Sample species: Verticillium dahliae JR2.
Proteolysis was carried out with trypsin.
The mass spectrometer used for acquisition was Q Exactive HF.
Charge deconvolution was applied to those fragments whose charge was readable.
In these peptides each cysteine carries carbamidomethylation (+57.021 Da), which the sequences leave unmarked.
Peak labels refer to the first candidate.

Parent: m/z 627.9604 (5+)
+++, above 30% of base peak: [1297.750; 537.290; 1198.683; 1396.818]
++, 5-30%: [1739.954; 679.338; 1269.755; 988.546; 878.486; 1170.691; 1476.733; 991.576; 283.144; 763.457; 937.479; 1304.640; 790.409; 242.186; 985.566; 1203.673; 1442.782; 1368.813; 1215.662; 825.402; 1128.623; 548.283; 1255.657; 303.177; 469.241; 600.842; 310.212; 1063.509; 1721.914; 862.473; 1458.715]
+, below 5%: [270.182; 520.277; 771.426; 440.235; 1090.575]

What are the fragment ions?
  303.177 y2
  310.212 internal PIV
  440.235 y3
  537.290 y4
  679.338 b5
  763.457 y6
  771.426 y13++
  878.486 y7
  988.546 b8
  991.576 y8
  1128.623 y9
  1170.691 a10
  1198.683 b10
  1215.662 y10
  1269.755 a11
  1297.750 b11
  1396.818 b12
  1442.782 y12
  1739.954 y15

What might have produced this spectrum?
NHRRDPIVPLVVPTVNLSHLDLIPHQR, 99%

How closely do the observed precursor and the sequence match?
The m/z calculates to 627.9588, so the error is +2.5 ppm.